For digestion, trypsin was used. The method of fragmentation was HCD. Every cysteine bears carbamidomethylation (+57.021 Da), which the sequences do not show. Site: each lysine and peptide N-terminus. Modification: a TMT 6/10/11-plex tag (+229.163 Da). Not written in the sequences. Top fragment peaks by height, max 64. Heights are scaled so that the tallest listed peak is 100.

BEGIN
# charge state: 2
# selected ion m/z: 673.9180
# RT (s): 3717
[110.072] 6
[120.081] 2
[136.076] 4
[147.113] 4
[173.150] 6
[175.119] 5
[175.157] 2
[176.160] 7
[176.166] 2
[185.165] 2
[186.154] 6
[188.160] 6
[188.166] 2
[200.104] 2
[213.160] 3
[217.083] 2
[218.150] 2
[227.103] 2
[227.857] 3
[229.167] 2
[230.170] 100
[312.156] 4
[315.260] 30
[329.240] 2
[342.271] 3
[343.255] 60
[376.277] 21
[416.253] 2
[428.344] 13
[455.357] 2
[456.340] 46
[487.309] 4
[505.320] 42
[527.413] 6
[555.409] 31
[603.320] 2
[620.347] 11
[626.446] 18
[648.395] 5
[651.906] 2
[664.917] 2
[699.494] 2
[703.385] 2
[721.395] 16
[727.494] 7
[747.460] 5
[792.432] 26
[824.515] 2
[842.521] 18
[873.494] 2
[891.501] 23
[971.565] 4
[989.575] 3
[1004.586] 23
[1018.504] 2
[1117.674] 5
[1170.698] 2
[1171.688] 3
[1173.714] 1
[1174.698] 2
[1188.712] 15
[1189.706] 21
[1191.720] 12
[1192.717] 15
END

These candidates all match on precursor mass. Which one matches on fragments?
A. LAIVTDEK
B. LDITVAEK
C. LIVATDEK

C. b and y ions with a match: 10 for A, 6 for B and 14 for C.

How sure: near certain
Assignments:
230.170: intact tag
343.255: b1+
456.340: b2+
505.320: y2+
555.409: b3+
315.260: a1+
792.432: y5+
1004.586: y7+
891.501: y6+
376.277: y1+
626.446: b4+
842.521: b6+
721.395: y4+
428.344: a2+
620.347: y3+
727.494: b5+
527.413: a3+
487.309: y2-H2O+
971.565: b7+
213.160: internal IV
664.917: p-H2O++
873.494: y6-H2O+
217.083: internal TD
185.165: internal IV-CO
824.515: b6-H2O+
703.385: y4-H2O+
603.320: y3-NH3+
699.494: a5+